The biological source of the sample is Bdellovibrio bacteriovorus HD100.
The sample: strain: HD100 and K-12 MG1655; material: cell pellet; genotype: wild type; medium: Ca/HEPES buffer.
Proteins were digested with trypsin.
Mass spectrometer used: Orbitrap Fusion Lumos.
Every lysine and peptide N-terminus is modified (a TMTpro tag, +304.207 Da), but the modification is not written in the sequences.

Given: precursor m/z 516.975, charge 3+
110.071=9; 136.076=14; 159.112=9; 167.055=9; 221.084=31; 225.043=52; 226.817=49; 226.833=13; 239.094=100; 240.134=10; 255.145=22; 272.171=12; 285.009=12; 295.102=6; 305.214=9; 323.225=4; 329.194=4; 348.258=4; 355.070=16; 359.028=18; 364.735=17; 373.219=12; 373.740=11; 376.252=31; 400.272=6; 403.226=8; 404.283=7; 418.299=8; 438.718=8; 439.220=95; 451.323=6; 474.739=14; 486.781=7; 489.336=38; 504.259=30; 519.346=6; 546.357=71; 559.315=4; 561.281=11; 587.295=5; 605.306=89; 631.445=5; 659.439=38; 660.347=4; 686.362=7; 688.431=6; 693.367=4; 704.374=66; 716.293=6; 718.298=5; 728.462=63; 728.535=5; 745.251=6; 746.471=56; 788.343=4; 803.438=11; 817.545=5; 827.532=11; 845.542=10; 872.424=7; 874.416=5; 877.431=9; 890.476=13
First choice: AIGLSVVTMTPR 99%
Monoisotopic mass: 1547.9030 Da | Share of listed intensity explained: 49% | Cleavages seen: 10 of 11 | Source protein: Putative DNA-binding protein (Bd2408, Q6MKI2) | Position in protein: 176-187 | Residues the ladder does not order: P11-R12
Peak labels: 255.145 y2-NH3, 272.171 y2, 305.214 intact tag, 348.258 a1, 373.219 y3, 376.252 b1, 489.336 b2, 504.259 y4, 546.357 b3, 587.295 y5-H2O, 605.306 y5, 631.445 a4, 659.439 b4, 686.362 y6-H2O, 704.374 y6, 728.462 b5-H2O, 746.471 b5, 803.438 y7, 817.545 a6, 827.532 b6-H2O, 845.542 b6, 890.476 y8